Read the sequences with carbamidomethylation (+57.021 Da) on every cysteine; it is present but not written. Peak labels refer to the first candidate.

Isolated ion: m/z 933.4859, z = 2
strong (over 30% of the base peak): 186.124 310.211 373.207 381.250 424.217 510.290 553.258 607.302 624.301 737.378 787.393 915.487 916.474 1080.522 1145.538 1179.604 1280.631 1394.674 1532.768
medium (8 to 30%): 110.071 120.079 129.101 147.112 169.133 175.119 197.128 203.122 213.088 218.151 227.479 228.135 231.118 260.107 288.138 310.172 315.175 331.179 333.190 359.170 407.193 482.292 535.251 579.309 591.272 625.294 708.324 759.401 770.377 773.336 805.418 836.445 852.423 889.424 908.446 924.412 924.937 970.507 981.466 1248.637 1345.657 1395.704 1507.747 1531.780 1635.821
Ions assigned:
147.112 → y1
373.207 → y3
625.294 → y5
852.423 → y7
981.466 → y8
1080.522 → y9
1179.604 → y10
1280.631 → y11
1394.674 → y12
1507.747 → y13
1635.821 → y15
231.118 → b2
288.138 → b3
359.170 → b4
129.101 → y1-18
787.393 → b15-17^2+
203.122 → a2
331.179 → a4
260.107 → internal MGA
110.071 → immonium H
Call: VMGALNTVVENLHDPEK
Confidence: fairly high, 90%
Runners-up: none found
Mods: none
Chemical formula: C80H132N22O27S
Calculated monoisotopic mass: 1864.9353 Da
Backbone bonds with an ion: 12 of 16
Protein: Cytoglobin (CYGB, E1BMU2)
Order not fixed by the main ion series: V1-M2, N11-L12, H13-D14, P15-E16

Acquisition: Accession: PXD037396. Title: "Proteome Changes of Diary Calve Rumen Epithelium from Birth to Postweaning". This sample is of Bos taurus origin. Sample conditions: strain: Holstein; material: rumen epithelium. Proteins were proteolysed with trypsin. Which instrument and fragmentation? Q Exactive HF and HCD.